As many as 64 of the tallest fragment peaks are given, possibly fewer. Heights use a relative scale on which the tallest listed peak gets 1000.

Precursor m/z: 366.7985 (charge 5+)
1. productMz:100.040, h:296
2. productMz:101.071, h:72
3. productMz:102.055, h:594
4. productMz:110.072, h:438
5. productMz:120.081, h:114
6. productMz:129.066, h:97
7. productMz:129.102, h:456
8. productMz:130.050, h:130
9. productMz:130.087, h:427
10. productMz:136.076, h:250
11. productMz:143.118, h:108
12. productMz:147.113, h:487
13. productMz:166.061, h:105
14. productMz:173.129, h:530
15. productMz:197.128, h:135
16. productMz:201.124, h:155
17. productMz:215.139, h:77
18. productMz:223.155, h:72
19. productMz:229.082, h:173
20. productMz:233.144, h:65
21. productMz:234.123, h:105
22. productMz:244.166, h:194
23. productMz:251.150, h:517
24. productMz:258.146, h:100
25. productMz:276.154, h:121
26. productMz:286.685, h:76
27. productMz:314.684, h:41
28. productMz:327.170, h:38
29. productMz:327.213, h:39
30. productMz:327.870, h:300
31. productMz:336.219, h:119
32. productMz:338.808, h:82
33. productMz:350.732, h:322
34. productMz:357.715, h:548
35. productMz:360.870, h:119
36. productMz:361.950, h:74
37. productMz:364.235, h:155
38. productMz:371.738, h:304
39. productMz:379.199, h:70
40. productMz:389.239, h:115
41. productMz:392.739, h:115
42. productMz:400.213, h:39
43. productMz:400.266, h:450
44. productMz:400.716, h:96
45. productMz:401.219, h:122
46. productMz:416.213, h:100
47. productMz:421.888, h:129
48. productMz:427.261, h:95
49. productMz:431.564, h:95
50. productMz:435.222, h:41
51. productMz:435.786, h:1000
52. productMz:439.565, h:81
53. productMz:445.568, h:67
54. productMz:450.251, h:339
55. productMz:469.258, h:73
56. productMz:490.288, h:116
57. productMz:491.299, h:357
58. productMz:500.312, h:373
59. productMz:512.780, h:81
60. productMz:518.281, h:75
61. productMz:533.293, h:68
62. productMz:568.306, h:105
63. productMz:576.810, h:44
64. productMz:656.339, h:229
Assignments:
- y1 +K, 147.113
- y2 +E, 276.154
- y3 +L, 389.239
- y4 +E, 518.281
- y8^2, 512.780
- y9^2 +Q, 576.810
- b2 +LH, 251.150
- b3 +L, 364.235
- y1-H2O, 129.102
- y1-NH3, 130.087
- y2-H2O, 258.146
- a2, 223.155
- imm Q, 101.071
- imm E, 102.055
- imm H, 110.072
Peptide candidates: {"LHLEGQQVRNHELEK": "secure"}
Formula: C78H128N26O25
Theoretical neutral mass: 1828.9544 Da
Error: +0.9 ppm
Intensity explained: 30%
Cleavages seen: 8 of 14
Protein: Unconventional myosin-XVIIIa (Myo18a, Q9JMH9)
Organism: Mus musculus
Observed mass: 1828.956 Da
Order taken from the database: L1-H2, E4-Q6, V8-H11

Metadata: The sample was sourced from Mus musculus. Sample conditions: strain: C57BL/10J; extract: SDS lysate, MED FASP LysC and trypsin digest. The peptides come from proteins digested with trypsin. MS2 spectra: HCD, acquired on Q Exactive HF.